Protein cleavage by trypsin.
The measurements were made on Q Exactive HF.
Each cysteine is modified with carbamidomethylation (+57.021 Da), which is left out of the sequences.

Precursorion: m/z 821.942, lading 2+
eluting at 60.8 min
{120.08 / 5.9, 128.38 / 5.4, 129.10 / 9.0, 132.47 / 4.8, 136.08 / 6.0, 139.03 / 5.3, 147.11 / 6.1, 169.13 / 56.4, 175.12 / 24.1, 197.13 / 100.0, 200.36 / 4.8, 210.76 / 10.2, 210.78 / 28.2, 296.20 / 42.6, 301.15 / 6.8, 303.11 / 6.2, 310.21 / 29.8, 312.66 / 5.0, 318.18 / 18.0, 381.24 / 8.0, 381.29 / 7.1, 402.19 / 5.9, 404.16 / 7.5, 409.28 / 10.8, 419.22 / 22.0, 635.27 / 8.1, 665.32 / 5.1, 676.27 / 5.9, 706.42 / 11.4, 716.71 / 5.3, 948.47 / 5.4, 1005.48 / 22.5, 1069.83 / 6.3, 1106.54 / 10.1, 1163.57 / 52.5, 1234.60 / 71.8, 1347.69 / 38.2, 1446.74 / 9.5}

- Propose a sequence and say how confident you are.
  VPVIAGTGSNSTAEAIR
P(correct): 99%

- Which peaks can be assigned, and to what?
  197.13 [b2] | 1234.60 [y13] | 169.13 [a2] | 1163.57 [y12] | 296.20 [b3] | 1347.69 [y14] | 310.21 [internal PVI] | 175.12 [y1] | 1005.48 [y10] | 409.28 [b4] | 1106.54 [y11] | 1446.74 [y15] | 948.47 [y9]

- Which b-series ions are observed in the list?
  b2, b3 and b4.

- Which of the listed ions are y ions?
  y1, y9, y10, y11, y12, y13, y14 and y15.

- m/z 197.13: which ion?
  Identity of m/z 197.13: b2 - the first 2 residues (VP), charge 1+.